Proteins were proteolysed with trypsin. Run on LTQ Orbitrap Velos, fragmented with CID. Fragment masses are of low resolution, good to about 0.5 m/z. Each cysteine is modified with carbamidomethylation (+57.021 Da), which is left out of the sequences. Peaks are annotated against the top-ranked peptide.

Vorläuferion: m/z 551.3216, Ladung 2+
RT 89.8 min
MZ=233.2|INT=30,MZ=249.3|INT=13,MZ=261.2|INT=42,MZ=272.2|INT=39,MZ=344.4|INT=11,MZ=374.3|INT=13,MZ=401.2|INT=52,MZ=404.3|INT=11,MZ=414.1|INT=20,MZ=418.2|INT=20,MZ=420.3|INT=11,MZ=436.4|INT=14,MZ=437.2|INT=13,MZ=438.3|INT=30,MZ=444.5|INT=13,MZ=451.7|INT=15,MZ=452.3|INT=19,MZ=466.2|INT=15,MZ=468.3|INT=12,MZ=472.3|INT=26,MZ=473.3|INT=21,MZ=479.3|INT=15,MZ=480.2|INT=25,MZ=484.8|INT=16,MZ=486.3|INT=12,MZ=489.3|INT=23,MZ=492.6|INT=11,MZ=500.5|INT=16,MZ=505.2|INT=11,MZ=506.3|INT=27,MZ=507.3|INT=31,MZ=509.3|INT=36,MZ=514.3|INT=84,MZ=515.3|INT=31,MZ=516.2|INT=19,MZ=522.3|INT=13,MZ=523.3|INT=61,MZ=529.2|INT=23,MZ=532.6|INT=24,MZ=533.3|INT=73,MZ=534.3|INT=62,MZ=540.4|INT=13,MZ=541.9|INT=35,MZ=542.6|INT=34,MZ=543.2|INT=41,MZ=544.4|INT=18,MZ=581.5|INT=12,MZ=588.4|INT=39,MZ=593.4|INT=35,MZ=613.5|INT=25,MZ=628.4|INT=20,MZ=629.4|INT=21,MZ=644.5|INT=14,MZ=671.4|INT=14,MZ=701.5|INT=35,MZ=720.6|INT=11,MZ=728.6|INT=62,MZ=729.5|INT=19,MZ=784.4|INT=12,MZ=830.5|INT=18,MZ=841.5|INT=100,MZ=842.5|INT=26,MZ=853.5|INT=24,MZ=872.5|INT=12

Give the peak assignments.
272.2 [y2 +PR] | 401.2 [y3 +E] | 514.3 [y4 +L] | 613.5 [y5 +V] | 728.6 [y6 +D] | 841.5 [y7 +L] | 261.2 [b2 +FL] | 374.3 [b3 +L] | 489.3 [b4 +D] | 588.4 [b5 +V] | 701.5 [b6 +L] | 830.5 [b7 +E] | 233.2 [a2] | 542.6 [prec-18^2+] | 515.3 [y4 isotope] | 729.5 [y6 isotope] | 842.5 [y7 isotope]

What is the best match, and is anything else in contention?
FLLDVLEPR - 0.99

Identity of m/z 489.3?
The peak at m/z 489.3 is assigned to b4, which represents the first 4 residues (FLLD), charge 1+.

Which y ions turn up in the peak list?
y2, y3, y4, y5, y6 and y7.